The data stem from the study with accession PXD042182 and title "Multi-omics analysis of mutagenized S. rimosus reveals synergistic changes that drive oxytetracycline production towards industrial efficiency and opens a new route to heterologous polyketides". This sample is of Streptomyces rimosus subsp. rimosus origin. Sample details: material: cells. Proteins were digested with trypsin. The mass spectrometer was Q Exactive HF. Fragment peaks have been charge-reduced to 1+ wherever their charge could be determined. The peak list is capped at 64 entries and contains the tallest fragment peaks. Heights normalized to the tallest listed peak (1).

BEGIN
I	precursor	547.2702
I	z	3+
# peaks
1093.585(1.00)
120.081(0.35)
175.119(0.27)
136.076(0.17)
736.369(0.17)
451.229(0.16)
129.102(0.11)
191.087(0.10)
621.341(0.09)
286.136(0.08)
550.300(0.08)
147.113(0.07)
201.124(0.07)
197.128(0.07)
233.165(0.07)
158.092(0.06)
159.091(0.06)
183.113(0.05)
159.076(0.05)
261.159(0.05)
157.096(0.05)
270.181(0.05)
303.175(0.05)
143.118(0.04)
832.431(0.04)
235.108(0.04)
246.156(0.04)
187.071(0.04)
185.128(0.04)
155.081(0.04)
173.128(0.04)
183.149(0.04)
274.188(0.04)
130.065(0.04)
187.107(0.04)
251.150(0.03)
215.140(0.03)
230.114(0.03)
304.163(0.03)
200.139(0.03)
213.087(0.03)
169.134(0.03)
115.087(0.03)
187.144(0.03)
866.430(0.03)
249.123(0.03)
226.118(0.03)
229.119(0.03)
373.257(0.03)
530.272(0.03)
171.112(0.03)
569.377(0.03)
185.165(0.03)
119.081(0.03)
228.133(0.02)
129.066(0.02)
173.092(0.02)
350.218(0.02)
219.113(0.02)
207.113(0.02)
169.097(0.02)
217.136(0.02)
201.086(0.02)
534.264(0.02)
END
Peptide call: GVIFSADDVDAVFER (0.99)
PTMs: none
Precursor mass error: -0.1 ppm
Explained intensity: 32%
Backbone bonds with an ion: 8 of 14
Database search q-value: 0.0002
Protein's organism: Streptomyces rimosus
Residues the ladder does not order: G1-V2, F4-V9
Fragment assignments: imm F at 120.081 | y1 at 175.119 | y6 at 736.369 | y3 at 451.229 | a2 at 129.102 | y5 at 621.341 | y4 at 550.300 | y1-NH3 at 158.092 | b2 at 157.096 | b3 at 270.181 | y2 at 304.163 | y3++ at 226.118